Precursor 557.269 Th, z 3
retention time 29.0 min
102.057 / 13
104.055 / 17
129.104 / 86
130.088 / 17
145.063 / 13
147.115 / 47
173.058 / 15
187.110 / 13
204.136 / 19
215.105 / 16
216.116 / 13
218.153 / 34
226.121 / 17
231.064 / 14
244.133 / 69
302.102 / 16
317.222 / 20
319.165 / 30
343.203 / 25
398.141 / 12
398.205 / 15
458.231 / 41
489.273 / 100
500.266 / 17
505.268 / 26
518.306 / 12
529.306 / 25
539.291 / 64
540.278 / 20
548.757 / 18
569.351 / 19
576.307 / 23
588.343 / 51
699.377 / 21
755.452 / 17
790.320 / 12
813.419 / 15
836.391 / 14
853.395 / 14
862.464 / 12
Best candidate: KYDGLSGDNGSASVN[Deamidated]GK (probable)
Explained intensity: 33%
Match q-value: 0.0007
Neutral mass: 1668.785 Da
Matched peaks:
ion	m/z
y1	147.12
y2	204.14
y3	319.17
y5	505.27
y6	576.31
b8	836.39
y1-H2O	129.10
y1-NH3	130.09
y2-NH3	187.11
y5-H2O++	244.13

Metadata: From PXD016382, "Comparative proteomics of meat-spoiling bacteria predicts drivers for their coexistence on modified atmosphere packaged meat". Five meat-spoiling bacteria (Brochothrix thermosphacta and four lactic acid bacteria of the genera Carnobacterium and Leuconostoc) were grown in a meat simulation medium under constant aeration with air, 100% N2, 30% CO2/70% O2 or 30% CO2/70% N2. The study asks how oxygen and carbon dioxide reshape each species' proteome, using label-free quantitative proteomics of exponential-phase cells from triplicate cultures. Experimental condition: material: bacterial cells; medium: meat simulation medium; time: exponential growth phase. Peptides were generated by digestion with trypsin. The mass spectrometer used was Q Exactive HF-X, with HCD as the fragmentation method.